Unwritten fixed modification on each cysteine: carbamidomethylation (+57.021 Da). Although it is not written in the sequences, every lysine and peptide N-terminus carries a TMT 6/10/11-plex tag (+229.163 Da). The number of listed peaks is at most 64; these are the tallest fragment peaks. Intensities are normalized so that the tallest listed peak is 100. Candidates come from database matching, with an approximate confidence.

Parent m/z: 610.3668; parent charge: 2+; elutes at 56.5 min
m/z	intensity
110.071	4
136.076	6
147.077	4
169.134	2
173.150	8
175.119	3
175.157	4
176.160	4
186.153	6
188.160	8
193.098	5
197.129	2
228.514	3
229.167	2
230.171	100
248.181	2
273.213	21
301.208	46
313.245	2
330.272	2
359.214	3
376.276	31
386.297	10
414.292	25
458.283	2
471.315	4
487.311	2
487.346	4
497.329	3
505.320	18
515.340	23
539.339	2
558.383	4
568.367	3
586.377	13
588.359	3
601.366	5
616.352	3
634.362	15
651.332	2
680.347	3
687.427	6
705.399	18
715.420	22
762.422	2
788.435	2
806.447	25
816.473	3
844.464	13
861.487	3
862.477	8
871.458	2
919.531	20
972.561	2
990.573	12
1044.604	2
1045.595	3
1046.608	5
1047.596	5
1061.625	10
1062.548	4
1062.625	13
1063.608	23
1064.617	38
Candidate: ALTAEEK (99%)
Elemental formula: C48[13C]8H96N10[15N]2O17 | Calculated mass: 1218.7225 Da | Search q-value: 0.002 | Taxon: Saccharomyces cerevisiae | Order taken from the database: none
Peak identities: y1 376.276; y2 505.320; y3 634.362; y4 705.399; y5 806.447; y6 919.531; b1 301.208; b2 414.292; b3 515.340; b4 586.377; b5 715.420; b6 844.464; y2-H2O 487.311; y3-H2O 616.352; y5-H2O 788.435; b3-H2O 497.329; b4-H2O 568.367; a1 273.213; a2 386.297; a3 487.346; a4 558.383; a5 687.427; a6 816.473; prec-H2O++ 601.366; cleaved tag 230.171

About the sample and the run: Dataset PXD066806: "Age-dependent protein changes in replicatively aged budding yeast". Species: Saccharomyces cerevisiae. Nuclei isolated with a kit, bead-beaten in urea buffer, reduced, alkylated, methanol/chloroform precipitated, trypsin digested, C18 desalted, TMT labelled and pooled; nano C18 LC, 2 h gradient, Q Exactive HF-X, HCD MS2. Experimental condition: strain: BY4743 (diploid); material: isolated nuclei. The digesting enzyme was trypsin.